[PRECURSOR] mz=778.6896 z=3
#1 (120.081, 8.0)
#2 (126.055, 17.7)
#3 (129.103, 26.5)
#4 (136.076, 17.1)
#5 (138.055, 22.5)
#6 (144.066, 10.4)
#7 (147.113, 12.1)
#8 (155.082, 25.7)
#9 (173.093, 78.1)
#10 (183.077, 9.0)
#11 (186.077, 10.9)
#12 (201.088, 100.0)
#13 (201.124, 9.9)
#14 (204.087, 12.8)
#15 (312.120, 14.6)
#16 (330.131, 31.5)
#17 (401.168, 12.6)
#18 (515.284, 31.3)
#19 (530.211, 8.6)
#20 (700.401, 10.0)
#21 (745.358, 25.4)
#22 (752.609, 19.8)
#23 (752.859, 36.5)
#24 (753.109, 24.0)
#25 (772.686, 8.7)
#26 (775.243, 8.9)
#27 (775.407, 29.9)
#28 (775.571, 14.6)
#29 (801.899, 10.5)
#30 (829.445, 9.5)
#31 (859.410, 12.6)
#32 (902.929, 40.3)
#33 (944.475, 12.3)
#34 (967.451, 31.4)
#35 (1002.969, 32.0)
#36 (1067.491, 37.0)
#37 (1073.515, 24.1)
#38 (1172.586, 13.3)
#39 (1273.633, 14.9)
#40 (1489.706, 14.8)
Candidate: AEEAESDISETVEDEGKPEAAK - 0.99
Mods: none | Chemical formula: C95H152N24O44 | Error: +3.2 ppm | Explained intensity: 71% | Bond coverage: 15 of 21 | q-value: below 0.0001 | Protein: DNA-(apurinic or apyrimidinic site) endonuclease (101739740, A0A8R1WKP2) | Location: 180-201 | Organism: Bombyx mori
Fragment ions:
m/z 147.113: y1
m/z 515.284: y5
m/z 700.401: y7
m/z 829.445: y8
m/z 944.475: y9
m/z 1073.515: y10
m/z 1172.586: y11
m/z 1273.633: y12
m/z 1489.706: y14
m/z 745.358: y14^2+
m/z 801.899: y15^2+
m/z 859.410: y16^2+
m/z 902.929: y17^2+
m/z 967.451: y18^2+
m/z 1002.969: y19^2+
m/z 1067.491: y20^2+
m/z 201.088: b2
m/z 330.131: b3
m/z 401.168: b4
m/z 530.211: b5
m/z 129.103: y1-H2O
m/z 201.124: y2-NH3
m/z 183.077: b2-H2O
m/z 312.120: b3-H2O
m/z 173.093: a2
m/z 772.686: precursor-H2O^3+

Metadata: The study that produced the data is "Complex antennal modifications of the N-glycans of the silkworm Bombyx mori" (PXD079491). Sampled organism(s): Bombyx mori. The study characterises the N-glycome and N-glycoproteome of the silkworm Bombyx mori larvae and pupae, including virus-susceptible and virus-resistant strains, and finds glucuronylated and phosphorylcholine-modified glycans. The deposited run is a HILIC-enriched tryptic glycopeptide sample used to identify which proteins carry these glycans. The sample: extract: HILIC glycopeptide enrichment, trypsin in-solution digest. Proteolytic enzyme: trypsin. Measured on Q Exactive HF (HCD).